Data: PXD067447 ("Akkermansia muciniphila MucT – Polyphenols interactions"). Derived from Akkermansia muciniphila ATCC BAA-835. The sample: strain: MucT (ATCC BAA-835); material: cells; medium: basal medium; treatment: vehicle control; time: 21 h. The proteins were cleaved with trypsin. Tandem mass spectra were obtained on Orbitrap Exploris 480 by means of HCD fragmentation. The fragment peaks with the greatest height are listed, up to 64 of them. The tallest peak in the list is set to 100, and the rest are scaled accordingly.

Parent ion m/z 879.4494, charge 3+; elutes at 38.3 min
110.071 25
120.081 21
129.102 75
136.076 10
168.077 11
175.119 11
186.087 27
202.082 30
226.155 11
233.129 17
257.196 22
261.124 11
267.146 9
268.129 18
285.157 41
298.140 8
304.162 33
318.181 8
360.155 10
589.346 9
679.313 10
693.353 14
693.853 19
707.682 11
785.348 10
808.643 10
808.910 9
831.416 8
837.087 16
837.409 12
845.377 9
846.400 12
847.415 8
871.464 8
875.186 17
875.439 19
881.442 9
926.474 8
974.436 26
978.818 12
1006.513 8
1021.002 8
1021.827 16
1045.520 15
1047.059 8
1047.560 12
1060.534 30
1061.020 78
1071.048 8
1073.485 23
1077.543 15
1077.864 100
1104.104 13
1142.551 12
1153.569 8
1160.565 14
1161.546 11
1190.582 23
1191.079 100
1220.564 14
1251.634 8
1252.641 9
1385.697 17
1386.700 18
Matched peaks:
ion	m/z
y1 +R	175.119
y2 +E	304.162
y6	846.400
y8 +WQ	1160.565
y10 +PK	1385.697
y10++	693.353
y12++ +FE	831.416
y16++	1060.534
y18++ +PY	1190.582
b2 +KK	257.196
b2++	129.102
b10	1251.634
y8-H2O	1142.551
internal PFD	360.155
imm. F	120.081
imm. Y	136.076
y10++ isotope	693.853
b10 isotope	1252.641
y10 isotope	1386.700
Likeliest peptide: KKPYPFDVFEPKWQQIWDER
How sure: 90%
Next best: none
PTMs: none
Calculated monoisotopic mass: 2635.3223 Da
Precursor mass error: +1.5 ppm
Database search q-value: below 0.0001
Organism: Akkermansia muciniphila